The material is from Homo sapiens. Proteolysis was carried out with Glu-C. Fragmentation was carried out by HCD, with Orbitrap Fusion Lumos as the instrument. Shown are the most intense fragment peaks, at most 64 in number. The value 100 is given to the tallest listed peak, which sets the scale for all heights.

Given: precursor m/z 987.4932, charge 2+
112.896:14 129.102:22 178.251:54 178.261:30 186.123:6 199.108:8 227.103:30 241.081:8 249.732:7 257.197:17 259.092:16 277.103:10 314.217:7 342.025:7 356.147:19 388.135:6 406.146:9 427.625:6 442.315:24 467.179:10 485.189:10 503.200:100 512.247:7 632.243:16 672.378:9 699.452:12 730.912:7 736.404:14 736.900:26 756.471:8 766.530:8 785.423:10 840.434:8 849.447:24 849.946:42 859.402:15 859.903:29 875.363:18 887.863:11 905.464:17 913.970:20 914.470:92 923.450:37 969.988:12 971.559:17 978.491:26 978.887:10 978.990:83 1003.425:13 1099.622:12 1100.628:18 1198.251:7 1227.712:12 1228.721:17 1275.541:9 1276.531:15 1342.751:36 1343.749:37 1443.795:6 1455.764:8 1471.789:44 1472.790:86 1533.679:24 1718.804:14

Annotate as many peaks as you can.
277.103 [y2] | 406.146 [y3] | 503.200 [y4] | 632.243 [y5] | 875.363 [y7] | 1003.425 [y9] | 1275.541 [y12] | 859.402 [y17 2+] | 923.450 [y18 2+] | 257.197 [b2] | 314.217 [b3] | 442.315 [b4] | 699.452 [b7] | 756.471 [b8] | 971.559 [b10] | 1099.622 [b12] | 1227.712 [b13] | 1342.751 [b14] | 1471.789 [b15] | 736.404 [b15 2+] | 849.447 [b17 2+] | 913.970 [b18 2+] | 259.092 [y2-H2O] | 388.135 [y3-H2O] | 485.189 [y4-H2O] | 840.434 [b17-H2O 2+] | 905.464 [b18-NH3 2+] | 1443.795 [a15] | 978.491 [prec-H2O 2+] | 978.990 [prec-NH3 2+] | 186.123 [int(KG)] | 199.108 [int(EP-CO)] | 227.103 [int(EP)] | 356.147 [int(EPE)] | 849.946 [b17 2+ iso1] | 859.903 [y17 2+ iso1] | 1228.721 [b13 iso1] | 1343.749 [b14 iso1]

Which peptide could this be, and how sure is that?
* KKGKGSLGSQGAKDEPEEE	99%

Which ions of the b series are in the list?
b2, b3, b4, b7, b8, b10, b12, b13, b14, b15, b17 and b18.

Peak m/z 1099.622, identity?
The ion b12 accounts for m/z 1099.622: the first 12 residues (KKGKGSLGSQGA), charge 1+.

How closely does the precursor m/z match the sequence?
Against the calculated m/z of 987.4924, the error is +0.9 ppm.

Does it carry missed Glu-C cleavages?
2, after E17 and E18.